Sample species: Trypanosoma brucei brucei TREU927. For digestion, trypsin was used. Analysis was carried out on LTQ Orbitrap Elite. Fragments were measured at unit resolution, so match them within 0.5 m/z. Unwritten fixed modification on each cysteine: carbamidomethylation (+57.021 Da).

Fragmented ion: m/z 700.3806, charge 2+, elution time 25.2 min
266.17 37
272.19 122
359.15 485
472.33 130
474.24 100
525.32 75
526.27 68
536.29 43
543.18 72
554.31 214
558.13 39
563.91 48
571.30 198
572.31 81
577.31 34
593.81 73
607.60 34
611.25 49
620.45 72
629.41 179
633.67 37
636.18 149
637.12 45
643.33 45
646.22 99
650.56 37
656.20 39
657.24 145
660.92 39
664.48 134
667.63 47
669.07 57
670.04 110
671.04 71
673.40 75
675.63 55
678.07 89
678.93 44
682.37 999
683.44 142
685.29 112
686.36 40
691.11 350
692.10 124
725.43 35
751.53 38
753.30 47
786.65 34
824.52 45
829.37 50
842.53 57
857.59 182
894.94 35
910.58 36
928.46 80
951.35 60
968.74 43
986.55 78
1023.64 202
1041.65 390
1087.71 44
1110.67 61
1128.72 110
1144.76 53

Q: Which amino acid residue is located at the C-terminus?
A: Arginine, symbol R.

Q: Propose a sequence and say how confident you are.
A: AALGTEGTQVLSPR 99%

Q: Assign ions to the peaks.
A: y2 272.19, y3 359.15, y4 472.33, y5 571.30, y8 857.59, y9 986.55, y10 1087.71, y11 1144.76, y12^2 629.41, b6 543.18, b9 829.37, b10 928.46, b11 1041.65, b12 1128.72, y5-NH3 554.31, y6-NH3 682.37, b6-H2O 525.32, b10-H2O 910.58, b11-H2O 1023.64, b12-H2O 1110.67, a8 673.40, p-H2O^2 691.11, y5 iso1 572.31

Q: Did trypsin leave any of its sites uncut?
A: It has none.